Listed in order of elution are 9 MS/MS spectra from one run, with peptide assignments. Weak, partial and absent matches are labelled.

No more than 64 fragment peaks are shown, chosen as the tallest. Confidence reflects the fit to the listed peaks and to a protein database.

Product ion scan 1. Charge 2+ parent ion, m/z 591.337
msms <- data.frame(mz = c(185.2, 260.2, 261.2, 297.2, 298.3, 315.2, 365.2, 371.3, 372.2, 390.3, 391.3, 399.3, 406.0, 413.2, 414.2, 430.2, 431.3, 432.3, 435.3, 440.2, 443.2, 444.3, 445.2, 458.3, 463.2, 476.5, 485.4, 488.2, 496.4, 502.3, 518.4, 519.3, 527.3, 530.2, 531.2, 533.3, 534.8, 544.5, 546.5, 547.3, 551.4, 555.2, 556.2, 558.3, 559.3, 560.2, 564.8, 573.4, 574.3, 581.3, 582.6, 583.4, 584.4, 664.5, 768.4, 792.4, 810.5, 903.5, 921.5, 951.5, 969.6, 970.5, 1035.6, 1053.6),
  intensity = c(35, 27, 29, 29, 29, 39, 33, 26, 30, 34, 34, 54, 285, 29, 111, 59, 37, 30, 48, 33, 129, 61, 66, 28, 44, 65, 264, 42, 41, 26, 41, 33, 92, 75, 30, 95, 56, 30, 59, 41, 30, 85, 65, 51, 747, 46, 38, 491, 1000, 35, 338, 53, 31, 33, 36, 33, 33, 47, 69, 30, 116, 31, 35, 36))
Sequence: LVGGSHLKENK
Probability: 0.99
Peak annotations:
185.2: a2
261.2: y2
372.2: y3-H2O
390.3: y3
414.2: b5
485.4: y9++
518.4: y4
533.3: b6-H2O
551.4: b6
582.6: prec-H2O++
664.5: b7
768.4: y6
792.4: b8
903.5: b9-H2O
921.5: b9
951.5: y9-H2O
969.6: y9
970.5: y9 iso1
1035.6: b10

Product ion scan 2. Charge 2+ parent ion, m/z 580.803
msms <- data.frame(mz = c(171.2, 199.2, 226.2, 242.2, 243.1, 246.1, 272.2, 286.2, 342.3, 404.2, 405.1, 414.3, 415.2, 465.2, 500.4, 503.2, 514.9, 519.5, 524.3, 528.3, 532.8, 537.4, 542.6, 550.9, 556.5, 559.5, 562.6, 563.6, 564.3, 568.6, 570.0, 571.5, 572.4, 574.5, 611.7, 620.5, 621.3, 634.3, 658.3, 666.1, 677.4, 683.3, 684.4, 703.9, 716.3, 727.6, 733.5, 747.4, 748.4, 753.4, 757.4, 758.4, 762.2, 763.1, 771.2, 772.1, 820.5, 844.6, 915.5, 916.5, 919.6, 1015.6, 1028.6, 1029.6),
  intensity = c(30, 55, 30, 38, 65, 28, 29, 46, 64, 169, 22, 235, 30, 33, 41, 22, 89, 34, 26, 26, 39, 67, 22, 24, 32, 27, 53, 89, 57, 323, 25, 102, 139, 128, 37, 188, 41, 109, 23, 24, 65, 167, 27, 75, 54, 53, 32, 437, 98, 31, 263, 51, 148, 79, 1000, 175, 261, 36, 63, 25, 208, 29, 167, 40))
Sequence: TALQPM(+15.99)VSALN
Probability: 0.85
Could also be: TALQP(+15.99)MVSALN (confidence 0.15)
The doubt is over which residue is modified.
Peak annotations for the first candidate:
246.1: y2
286.2: b3
404.2: y4
405.1: y4 iso1
414.3: b4
415.2: b4 iso1
503.2: y5
658.3: b6
747.4: y7
748.4: y7 iso1
757.4: b7
758.4: b7 iso1
844.6: b8
915.5: b9
916.5: b9 iso1
1028.6: b10
1029.6: b10 iso1

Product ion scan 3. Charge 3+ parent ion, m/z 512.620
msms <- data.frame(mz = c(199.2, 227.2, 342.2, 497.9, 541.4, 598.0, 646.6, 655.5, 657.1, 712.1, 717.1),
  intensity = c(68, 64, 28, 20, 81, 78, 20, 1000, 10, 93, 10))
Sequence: LLDLSGN(+0.98)NLTHLPK
Probability: 0.45
Could also be: LLDLSGNN(+0.98)LTHLPK (confidence 0.40)
The doubt is over which residue is modified.
Peak annotations for the first candidate:
199.2: a2
227.2: b2
342.2: b3
541.4: y10++
598.0: y11++
655.5: y12++
712.1: y13++

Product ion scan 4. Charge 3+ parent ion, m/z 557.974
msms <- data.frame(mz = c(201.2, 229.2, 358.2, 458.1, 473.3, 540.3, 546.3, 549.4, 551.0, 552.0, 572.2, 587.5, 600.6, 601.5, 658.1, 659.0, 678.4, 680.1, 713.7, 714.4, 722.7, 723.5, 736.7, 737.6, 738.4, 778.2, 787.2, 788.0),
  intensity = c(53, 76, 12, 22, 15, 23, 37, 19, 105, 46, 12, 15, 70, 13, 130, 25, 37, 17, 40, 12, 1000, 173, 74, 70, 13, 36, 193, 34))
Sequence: VEEDVGELFIPIRR
Probability: 0.90
Peak annotations:
201.2: a2
229.2: b2
358.2: b3
458.1: y7++
551.0: y9++
600.6: y10++
658.1: y11++
722.7: y12++
787.2: y13++

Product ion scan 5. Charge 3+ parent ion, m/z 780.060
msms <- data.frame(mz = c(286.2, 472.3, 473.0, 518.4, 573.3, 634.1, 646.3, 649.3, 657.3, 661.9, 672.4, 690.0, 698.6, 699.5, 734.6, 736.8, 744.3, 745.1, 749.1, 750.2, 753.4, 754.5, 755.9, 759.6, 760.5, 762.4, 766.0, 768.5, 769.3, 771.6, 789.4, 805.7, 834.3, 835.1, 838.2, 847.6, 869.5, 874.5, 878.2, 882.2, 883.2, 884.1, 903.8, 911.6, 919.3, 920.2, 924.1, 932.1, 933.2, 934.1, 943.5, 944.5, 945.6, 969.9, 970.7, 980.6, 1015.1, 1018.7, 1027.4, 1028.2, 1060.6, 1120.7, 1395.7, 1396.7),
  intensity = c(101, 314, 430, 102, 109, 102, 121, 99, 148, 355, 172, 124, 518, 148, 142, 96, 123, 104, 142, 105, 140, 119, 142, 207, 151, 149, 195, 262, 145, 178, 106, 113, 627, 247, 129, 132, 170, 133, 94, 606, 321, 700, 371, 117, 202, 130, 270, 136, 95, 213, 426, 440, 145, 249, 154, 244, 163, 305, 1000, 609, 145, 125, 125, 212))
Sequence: VWDTAVGLN(+0.98)HTAEPSLQTLER
Probability: 0.90
Peak annotations:
286.2: b2
472.3: y8++
518.4: y4
573.3: b5
634.1: b12++
646.3: y5
672.4: b6
698.6: b13++
749.1: y13++
759.6: y6
805.7: y14++
834.3: y15++
919.3: y17++
943.5: y8
969.9: y18++
1027.4: y19++
1395.7: b13

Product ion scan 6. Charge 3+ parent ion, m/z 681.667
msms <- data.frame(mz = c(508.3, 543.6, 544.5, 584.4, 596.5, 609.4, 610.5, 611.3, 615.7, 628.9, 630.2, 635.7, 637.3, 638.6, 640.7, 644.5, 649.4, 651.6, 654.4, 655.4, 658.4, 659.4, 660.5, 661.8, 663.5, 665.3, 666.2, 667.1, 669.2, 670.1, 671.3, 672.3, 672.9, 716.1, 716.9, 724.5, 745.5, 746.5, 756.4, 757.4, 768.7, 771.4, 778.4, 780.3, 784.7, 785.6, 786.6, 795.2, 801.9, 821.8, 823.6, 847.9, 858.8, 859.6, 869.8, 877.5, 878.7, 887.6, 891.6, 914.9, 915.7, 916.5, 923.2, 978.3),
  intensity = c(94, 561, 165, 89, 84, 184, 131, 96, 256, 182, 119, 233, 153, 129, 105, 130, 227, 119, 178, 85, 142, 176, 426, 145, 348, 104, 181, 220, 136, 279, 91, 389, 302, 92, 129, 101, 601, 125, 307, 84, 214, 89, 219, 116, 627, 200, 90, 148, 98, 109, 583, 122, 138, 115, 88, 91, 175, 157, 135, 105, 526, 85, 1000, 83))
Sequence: VVAQGVGIPEDSIFTM(+15.99)ADR and a sodium ion in place of a proton (+21.982 Da), position not fixed by the fragments
Probability: 0.90
Peak annotations:
508.3: y4
609.4: y5
644.5: b13++
660.5: y11++
716.9: y12++
724.5: b8
745.5: y13++
756.4: y6
757.4: y6 iso1
768.7: b15++
795.2: y14++
823.6: y15++
877.5: b17++
887.6: y16++
923.2: y17++

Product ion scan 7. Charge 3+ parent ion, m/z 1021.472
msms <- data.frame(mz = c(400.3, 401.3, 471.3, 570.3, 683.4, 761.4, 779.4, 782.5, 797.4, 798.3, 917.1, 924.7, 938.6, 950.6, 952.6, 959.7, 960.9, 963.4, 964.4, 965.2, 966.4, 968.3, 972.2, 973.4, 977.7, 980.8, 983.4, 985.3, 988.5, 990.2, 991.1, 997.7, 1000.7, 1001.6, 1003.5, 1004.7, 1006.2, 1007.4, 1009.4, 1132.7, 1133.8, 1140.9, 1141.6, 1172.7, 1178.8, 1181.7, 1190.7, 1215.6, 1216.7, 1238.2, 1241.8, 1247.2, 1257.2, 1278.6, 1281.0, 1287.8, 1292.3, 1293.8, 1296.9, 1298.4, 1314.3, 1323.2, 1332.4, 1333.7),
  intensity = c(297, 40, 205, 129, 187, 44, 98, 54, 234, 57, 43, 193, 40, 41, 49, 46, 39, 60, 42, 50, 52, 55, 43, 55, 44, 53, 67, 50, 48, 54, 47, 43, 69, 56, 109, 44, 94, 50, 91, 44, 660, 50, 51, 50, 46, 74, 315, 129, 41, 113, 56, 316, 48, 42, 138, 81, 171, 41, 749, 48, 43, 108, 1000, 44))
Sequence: GSFTSPGYPGTYPNN(+0.98)TYC(+57.02)EWVLVAPAGR
Probability: 0.50
Could also be: GSFTSPGYPGTYPN(+0.98)NTYC(+57.02)EWVLVAPAGR (confidence 0.35)
The doubt is over which residue is modified.
Peak annotations for the first candidate:
400.3: y4
401.3: y4 iso1
471.3: y5
570.3: y6
683.4: y7
761.4: y13++
779.4: b8-H2O
782.5: y8
797.4: b8
798.3: b8 iso1
924.7: y16++
950.6: y9-H2O
983.4: b18++
1006.2: y17++
1133.8: y20++
1190.7: b21++
1215.6: b12
1216.7: b12 iso1
1238.2: b22-H2O++
1247.2: b22++
1287.8: b23-H2O++
1292.3: y23++
1296.9: b23++
1323.2: b24-H2O++
1332.4: b24++

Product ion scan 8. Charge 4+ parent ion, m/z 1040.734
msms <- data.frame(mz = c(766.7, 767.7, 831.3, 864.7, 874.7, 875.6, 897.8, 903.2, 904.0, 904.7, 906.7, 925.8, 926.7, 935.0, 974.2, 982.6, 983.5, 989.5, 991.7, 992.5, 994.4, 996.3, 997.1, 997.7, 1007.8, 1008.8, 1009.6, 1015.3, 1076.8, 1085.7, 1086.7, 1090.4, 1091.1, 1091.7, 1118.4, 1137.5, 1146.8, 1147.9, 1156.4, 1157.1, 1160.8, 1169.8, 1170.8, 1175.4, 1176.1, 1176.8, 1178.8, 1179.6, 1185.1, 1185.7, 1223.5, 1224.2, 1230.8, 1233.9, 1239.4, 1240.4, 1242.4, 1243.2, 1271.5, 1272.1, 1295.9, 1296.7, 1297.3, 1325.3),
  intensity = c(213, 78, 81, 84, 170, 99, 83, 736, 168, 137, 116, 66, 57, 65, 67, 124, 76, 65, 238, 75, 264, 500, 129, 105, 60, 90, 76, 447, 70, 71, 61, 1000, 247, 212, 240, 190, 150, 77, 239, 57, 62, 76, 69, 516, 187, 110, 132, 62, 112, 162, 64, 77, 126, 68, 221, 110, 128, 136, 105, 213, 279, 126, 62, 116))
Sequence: unidentified

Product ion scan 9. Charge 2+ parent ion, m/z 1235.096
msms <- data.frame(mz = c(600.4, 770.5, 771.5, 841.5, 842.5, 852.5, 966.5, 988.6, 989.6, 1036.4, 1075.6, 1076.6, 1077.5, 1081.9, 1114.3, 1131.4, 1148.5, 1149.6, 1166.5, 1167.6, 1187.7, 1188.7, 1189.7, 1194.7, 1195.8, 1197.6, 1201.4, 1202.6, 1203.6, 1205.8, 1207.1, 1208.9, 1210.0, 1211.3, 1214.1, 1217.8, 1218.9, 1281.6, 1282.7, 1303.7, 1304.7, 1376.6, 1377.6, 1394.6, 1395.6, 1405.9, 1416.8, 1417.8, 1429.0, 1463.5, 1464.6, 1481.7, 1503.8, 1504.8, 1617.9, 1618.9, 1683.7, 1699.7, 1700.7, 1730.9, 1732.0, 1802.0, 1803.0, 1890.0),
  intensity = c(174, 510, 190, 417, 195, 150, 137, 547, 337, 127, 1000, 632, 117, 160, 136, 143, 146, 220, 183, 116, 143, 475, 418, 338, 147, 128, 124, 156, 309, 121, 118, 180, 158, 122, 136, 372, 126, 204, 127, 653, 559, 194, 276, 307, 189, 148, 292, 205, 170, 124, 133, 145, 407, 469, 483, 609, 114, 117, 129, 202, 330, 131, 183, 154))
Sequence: C(+57.02)M(+15.99)WSSALNSLN(+0.98)LSFAGLEQVPK
Probability: 0.98
Peak annotations:
600.4: y5
770.5: y7
771.5: y7 iso1
841.5: y8
842.5: y8 iso1
852.5: b7
966.5: b8
988.6: y9
989.6: y9 iso1
1036.4: b9-NH3
1075.6: y10
1076.6: y10 iso1
1148.5: b10-H2O
1149.6: b10-NH3
1166.5: b10
1167.6: b10 iso1
1188.7: y11
1189.7: y11 iso1
1281.6: b11
1282.7: b11 iso1
1303.7: y12
1304.7: y12 iso1
1376.6: b12-H2O
1377.6: b12-NH3
1394.6: b12
1395.6: b12 iso1
1416.8: y13
1417.8: y13 iso1
1464.6: b13-NH3
1481.7: b13
1503.8: y14
1504.8: y14 iso1
1617.9: y15
1699.7: b15
1700.7: b15 iso1
1730.9: y16
1802.0: y17

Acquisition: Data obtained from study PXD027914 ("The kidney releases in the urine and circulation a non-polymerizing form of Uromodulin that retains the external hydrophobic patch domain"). The sample was sourced from Homo sapiens. Experimental condition: method: Orbitrap Fusion Lumos, trypsin digest, CID. Enzyme: trypsin. The data were collected using CID fragmentation. Fragment tolerance: 0.5 m/z.